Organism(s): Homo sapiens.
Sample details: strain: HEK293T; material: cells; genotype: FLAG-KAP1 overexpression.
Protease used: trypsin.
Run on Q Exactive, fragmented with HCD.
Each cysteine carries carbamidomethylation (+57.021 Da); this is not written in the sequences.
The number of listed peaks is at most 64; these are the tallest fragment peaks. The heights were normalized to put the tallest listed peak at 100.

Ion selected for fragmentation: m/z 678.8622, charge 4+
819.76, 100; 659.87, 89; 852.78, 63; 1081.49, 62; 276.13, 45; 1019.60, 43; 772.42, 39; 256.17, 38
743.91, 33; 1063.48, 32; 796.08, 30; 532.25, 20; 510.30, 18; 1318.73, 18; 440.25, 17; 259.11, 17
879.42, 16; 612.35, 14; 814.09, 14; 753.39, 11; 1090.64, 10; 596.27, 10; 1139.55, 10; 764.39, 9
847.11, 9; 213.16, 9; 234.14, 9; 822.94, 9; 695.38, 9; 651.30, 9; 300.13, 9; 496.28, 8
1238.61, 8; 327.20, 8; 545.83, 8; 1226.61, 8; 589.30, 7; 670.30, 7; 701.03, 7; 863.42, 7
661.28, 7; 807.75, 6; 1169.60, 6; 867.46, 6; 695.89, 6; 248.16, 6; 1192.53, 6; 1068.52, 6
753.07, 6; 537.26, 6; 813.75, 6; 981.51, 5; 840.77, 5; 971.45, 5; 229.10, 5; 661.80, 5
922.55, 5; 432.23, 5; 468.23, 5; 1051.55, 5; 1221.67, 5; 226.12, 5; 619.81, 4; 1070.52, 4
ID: [Carbamyl]-IVAERPGTNSTGPAPMAPPRAPGPLSK (0.70)
Neutral mass: 2711.420 Da
Peak labels:
  819.76 y25³⁺
  659.87 y13²⁺
  852.78 y26³⁺
  1019.60 y10
  772.42 y16²⁺
  256.17 b2
  743.91 y15²⁺
  796.08 y24³⁺
  510.30 y10²⁺
  1318.73 y13
  440.25 y13³⁺
  612.35 b5
  753.39 y23³⁺ 13C
  1090.64 y11
  234.14 y2
  822.94 y17²⁺
  695.38 y14²⁺
  300.13 int. APM
  496.28 y15³⁺
  327.20 b3
  545.83 y11²⁺
  1226.61 b12
  701.03 y22³⁺
  1169.60 b11
  867.46 b8
  753.07 y23³⁺
  981.51 b9
  229.10 int. PM
  922.55 y9
  468.23 int. PAPMA
  1221.67 y12
  226.12 int. GPA